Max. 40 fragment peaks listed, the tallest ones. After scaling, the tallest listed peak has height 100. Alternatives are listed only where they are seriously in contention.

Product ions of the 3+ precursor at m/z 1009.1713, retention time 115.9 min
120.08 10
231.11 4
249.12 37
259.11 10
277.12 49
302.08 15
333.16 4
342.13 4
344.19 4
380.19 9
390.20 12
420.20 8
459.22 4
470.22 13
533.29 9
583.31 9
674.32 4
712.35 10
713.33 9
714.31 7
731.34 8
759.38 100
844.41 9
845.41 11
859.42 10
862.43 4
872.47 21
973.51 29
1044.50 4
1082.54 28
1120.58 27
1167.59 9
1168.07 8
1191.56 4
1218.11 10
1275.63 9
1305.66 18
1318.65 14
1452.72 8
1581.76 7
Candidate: EFISNTGLPDEKIEFGQFTLPELMNR
Confidence: 0.99
Modifications: none | Formula: C136H209N33O43S | Theoretical neutral mass: 3024.4903 Da | Mass error: +0.6 ppm | Bond coverage: 14 of 25 | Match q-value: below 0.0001 | Protein match: DNA starvation/stationary phase protection protein (BSQ49_00505, A0A3S6QLT5) | Protein positions: 78-103 | Taxon: Liquorilactobacillus hordei
Peak labels: y(6) 759.38, b(2) 277.12, a(2) 249.12, y(8) 973.51, y(18)++ 1082.54, y(9) 1120.58, y(7) 872.47, y(11) 1305.66, y(23)++ 1318.65, internal PDEK 470.22, b(3) 390.20, b(8)-NH3 845.41, b(2)-H2O 259.11, internal PDEKIE 712.35, imm(F) 120.08, y(21)++ 1218.11, y(20)++ 1167.59, y(6)++ 380.19, internal PDEKI 583.31, b(8)-H2O 844.41, y(4) 533.29, y(12) 1452.72, y(3) 420.20, b(7)-H2O 731.34, y(13) 1581.76, b(6)-H2O 674.32, internal FGQ 333.16, b(4)-H2O 459.22, b(8) 862.43

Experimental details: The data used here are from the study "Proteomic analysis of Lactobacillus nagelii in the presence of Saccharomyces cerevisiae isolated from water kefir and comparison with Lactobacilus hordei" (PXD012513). Conditions of this sample: organism: Liquorilactobacillus hordei; strain: TMW 1.1822; material: whole culture cells; treatment: none (single culture); time: 10 hour; medium: water kefir medium. The digestion used trypsin. The peptide ions were fragmented by HCD; the mass spectrometer was Q Exactive HF.